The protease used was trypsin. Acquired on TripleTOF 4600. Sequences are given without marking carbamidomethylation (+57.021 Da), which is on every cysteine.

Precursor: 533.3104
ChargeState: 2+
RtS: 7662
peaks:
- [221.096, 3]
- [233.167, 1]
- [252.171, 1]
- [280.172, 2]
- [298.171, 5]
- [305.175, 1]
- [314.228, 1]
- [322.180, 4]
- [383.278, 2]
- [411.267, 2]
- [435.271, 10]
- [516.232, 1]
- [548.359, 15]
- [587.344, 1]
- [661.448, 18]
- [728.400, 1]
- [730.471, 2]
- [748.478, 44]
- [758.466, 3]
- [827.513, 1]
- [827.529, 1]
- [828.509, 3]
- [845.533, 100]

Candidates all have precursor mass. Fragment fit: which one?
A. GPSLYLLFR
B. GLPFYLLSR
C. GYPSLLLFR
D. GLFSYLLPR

C fits best. How many b and y ions match? 2 for A, 0 for B, 6 for C and 0 for D.

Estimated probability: 0.99
Assignments: 845.533 = y7, 748.478 = y6, 661.448 = y5, 548.359 = y4, 435.271 = y3, 828.509 = y7-17, 221.096 = b2, 411.267 = int PSLL, 730.471 = y6-18, 827.513 = y7-18